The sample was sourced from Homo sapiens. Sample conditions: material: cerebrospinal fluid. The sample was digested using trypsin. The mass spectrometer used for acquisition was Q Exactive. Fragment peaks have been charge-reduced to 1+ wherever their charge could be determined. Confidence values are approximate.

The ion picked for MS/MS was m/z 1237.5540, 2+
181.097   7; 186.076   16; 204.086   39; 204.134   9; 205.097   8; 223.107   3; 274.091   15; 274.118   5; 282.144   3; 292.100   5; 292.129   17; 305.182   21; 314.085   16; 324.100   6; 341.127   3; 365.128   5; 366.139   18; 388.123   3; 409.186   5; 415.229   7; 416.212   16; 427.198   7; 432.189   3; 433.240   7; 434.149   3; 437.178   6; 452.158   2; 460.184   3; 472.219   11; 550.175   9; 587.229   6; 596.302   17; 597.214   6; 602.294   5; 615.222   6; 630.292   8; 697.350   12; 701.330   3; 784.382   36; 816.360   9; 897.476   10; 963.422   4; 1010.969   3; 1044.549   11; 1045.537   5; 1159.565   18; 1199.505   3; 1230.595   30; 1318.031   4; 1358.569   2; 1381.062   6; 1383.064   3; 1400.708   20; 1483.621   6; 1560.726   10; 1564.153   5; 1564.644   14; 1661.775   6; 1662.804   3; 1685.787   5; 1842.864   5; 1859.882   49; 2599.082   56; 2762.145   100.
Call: no reliable match
Measured neutral mass: 2473.093 Da